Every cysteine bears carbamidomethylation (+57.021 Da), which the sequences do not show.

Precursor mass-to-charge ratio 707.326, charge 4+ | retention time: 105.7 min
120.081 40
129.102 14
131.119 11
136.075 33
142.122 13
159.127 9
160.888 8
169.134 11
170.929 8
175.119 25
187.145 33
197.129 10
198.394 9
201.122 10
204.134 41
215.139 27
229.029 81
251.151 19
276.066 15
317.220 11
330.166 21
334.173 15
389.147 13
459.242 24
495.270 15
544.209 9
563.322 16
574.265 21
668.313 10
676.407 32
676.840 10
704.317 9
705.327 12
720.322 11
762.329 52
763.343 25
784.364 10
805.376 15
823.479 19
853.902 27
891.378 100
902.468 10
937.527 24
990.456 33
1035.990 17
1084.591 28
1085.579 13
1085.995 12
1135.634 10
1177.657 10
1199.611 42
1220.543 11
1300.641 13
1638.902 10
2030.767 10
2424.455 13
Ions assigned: 175.119 -> y1; 459.242 -> y3; 574.265 -> y4; 705.327 -> y5; 762.329 -> y6; 891.378 -> y7; 990.456 -> y8; 805.376 -> y14++; 853.902 -> y15++; 1085.995 -> y19++; 389.147 -> b3; 120.081 -> immonium F
Interpretation: ICDPGLTSFEPEALGNLVEGMDFHR + a sodium ion in place of a proton (+21.982 Da) (site open) (confidence 40%); another sequence or form (confidence 60%)

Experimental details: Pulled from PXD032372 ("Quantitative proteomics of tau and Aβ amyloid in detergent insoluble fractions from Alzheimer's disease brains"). Sample source (organism): Homo sapiens. Sample details: material: frontal cortex; clinical group: Alzheimer's disease. Digested with trypsin. Setup: Orbitrap Eclipse, HCD.